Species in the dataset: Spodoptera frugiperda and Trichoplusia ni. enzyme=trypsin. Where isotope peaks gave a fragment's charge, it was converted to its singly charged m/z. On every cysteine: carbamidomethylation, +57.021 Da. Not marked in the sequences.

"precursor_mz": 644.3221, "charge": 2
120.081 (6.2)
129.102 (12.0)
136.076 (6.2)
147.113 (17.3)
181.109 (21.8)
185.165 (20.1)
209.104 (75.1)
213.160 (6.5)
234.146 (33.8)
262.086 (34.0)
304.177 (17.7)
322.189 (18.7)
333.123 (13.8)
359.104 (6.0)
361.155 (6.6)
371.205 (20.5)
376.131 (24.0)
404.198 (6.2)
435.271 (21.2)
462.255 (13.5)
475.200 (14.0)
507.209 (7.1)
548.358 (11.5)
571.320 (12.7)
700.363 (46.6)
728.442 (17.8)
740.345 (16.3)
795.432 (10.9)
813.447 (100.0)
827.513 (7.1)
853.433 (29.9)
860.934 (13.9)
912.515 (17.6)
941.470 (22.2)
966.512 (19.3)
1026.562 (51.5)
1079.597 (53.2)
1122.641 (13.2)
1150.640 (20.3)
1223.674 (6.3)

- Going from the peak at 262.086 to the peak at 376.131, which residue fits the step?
  That is a gap of 114.045, so it matches asparagine (N) (residue mass 114.043).

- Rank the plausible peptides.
  [Carbamyl]-AM[Oxidation]NVIESLHSK (highly likely, 85%)

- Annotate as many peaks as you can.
  129.10 [y1-H2O], 147.11 [y1], 185.17 [int. VI-CO], 213.16 [int. VI], 234.15 [y2], 262.09 [b2], 359.10 [b3-NH3], 361.16 [int. M[Oxidation]NV], 371.21 [y3], 376.13 [b3], 475.20 [b4], 571.32 [y5], 700.36 [y6], 795.43 [y7-H2O], 813.45 [y7], 912.52 [y8], 1026.56 [y9]

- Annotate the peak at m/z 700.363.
  Peak at m/z 700.363, assigned y6: the last 6 residues (ESLHSK), charge 1+.